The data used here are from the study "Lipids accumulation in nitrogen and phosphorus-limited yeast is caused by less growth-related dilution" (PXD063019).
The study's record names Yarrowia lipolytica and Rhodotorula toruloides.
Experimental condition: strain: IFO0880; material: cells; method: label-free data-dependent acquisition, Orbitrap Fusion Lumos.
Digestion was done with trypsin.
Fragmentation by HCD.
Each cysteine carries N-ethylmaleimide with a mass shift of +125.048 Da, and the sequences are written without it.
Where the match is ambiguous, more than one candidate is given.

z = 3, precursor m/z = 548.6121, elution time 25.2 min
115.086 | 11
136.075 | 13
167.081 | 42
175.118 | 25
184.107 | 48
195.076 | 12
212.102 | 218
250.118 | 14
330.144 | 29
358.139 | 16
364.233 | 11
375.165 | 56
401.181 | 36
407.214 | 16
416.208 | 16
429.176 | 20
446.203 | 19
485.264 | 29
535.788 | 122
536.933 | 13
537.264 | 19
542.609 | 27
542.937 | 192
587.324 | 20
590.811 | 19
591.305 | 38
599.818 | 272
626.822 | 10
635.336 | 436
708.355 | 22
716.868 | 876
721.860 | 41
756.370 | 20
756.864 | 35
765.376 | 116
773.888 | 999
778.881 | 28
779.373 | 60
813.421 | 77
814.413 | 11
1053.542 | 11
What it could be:
1. PNYAQTRPENVQAR (99%)
Modifications: none
Elemental formula: C69H110N24O23
Calculated monoisotopic mass: 1642.8176 Da
Precursor mass error: -1.9 ppm
Explained intensity: 91%
Backbone bonds with an ion: 9 of 13
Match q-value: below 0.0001
Precursor neutral mass: 1642.814 Da
Termini: one end was not made by the enzyme
Order not fixed by the main ion series: P8-E9, N10-A13
Fragment ions: y1 175.12, y5 587.32, y7 813.42, y7^2+ 407.21, y8^2+ 485.26, y9^2+ 535.79, y10^2+ 599.82, y11^2+ 635.34, y12^2+ 716.87, y13^2+ 773.89, b2 212.10, b3 375.17, b4 446.20, b7^2+ 416.21, y9-17 1053.54, y10-18^2+ 590.81, y10-17^2+ 591.31, y11-17^2+ 626.82, y12-17^2+ 708.36, y13-17^2+ 765.38, b2-17 195.08, b3-17 358.14, b4-17 429.18, a2 184.11, precursor-18^3+ 542.61, precursor-17^3+ 542.94, imm(Y) 136.08